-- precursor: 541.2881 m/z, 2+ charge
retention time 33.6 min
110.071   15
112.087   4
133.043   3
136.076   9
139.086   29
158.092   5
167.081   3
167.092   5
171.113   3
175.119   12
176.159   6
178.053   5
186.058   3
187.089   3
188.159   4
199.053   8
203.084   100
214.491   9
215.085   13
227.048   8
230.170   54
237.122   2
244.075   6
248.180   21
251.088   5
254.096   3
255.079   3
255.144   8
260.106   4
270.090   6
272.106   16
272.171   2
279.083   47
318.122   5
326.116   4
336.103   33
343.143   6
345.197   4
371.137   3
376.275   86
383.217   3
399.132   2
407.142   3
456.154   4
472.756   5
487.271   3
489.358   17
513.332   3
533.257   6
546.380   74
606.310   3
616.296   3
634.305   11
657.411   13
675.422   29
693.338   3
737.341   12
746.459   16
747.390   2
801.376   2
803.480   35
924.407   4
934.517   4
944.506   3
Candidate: M[Oxidation]MGAEGLK[TMT6plex]
Conf.: favoured
Other contenders: MM[Oxidation]GAEGLK[TMT6plex] (outside chance)
Assigned peaks (best match): int(GL) (171.113); b2-CH4SO (215.085); tag ion (230.170); a2 (251.088); int(MGA) (260.106); b3-CH4SO (272.106); b2 (279.083); b3 (336.103); b4-CH4SO (343.143); y1 (376.275); b4 (407.142); y2 (489.358); y3 (546.380); y4-H2O (657.411); y4 (675.422); y5 (746.459); y6 (803.480); y7 (934.517)

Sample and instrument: Enzyme used for proteolysis: trypsin.